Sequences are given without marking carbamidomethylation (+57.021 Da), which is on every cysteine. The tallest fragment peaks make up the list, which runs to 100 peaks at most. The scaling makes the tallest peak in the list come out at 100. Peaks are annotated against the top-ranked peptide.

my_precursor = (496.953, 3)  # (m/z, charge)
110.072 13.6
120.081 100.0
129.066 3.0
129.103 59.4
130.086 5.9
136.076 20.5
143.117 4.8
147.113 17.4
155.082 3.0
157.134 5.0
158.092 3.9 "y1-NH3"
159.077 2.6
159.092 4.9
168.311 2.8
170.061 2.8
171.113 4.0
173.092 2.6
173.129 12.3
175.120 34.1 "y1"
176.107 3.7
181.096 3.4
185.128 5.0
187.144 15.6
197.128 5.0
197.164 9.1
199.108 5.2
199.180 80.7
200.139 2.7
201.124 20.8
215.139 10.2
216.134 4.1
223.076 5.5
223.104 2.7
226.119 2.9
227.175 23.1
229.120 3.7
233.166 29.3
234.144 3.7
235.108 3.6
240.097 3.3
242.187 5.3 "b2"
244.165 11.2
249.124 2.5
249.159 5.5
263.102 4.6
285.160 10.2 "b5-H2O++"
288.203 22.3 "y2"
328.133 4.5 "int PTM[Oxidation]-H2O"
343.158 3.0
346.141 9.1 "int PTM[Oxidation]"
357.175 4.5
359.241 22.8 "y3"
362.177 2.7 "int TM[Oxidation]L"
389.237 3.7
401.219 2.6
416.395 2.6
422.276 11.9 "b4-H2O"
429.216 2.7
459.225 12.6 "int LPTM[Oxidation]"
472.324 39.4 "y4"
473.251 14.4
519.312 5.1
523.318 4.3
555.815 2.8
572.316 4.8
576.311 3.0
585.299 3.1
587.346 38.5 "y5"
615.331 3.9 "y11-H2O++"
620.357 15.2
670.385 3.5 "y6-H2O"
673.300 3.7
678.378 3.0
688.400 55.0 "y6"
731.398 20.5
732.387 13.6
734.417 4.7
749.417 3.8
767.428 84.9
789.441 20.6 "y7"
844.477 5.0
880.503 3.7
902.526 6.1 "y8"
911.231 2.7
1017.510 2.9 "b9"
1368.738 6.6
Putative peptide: KLPTM[Oxidation]LTTDLALR [99%]
PTMs: oxidation on M5
Chemical formula: C65H117N17O20S
Explained intensity: 29%
Backbone bonds with an ion: 9 of 12
Source protein: Catalase-peroxidase (katG, A0A8S8ZXI8)
Protein positions: 344-356
Neutral mass: 1487.837 Da
Order not shown by the fragments: K1-L2, P3-M5

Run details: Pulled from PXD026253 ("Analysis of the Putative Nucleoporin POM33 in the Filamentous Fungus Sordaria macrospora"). The specimen is from Sordaria macrospora. Sample conditions: material: mycelium; medium: biomalt maize medium (BMM), liquid; time: 3 days growth; extract: anti-TagRFP-T pulldown, in-gel tryptic digest. Enzyme used for proteolysis: trypsin. Which instrument? Q Exactive HF. The peak lists were processed by MaxQuant, which moves fragments of known charge to their 1+ m/z.